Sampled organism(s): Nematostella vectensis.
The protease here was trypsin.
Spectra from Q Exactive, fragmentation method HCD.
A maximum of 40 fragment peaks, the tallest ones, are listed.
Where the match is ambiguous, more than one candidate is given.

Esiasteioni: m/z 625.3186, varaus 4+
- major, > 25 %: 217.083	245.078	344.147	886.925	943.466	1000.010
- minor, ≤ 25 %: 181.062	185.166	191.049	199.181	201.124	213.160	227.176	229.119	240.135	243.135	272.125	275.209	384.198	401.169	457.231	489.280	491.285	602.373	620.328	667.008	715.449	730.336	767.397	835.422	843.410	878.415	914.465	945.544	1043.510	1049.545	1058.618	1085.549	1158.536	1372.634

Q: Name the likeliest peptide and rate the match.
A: {"GVDEVLLSGQKDVDEFFESEKK": "99%"}

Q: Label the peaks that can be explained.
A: 185.166 int. VL-CO; 199.181 int. LL-CO; 201.124 int. LS; 213.160 int. VL; 217.083 int. ES; 227.176 int. LL; 229.119 int. EV; 245.078 int. DE; 272.125 b_3; 275.209 y_2; 344.147 int. VDE; 384.198 y_6^2; 401.169 b_4; 457.231 int. DEVL; 491.285 y_4; 620.328 y_5; 667.008 y_17^3; 767.397 y_6; 843.410 y_14^2; 878.415 y_15-NH3^2; 886.925 y_15^2; 914.465 y_7; 943.466 y_16^2; 1000.010 y_17^2; 1043.510 y_8; 1049.545 y_18^2; 1158.536 y_9; 1372.634 y_11

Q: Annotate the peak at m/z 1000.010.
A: That's y_17^2 at m/z 1000.010, in other words the last 17 residues (LLSGQKDVDEFFESEKK), charge 2+.

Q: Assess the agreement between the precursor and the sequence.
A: Theoretical m/z 625.3129; mass error +9.1 ppm.

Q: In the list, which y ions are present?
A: y2, y4, y5, y6, y7, y8, y9, y11, y14, y15, y16, y17 and y18.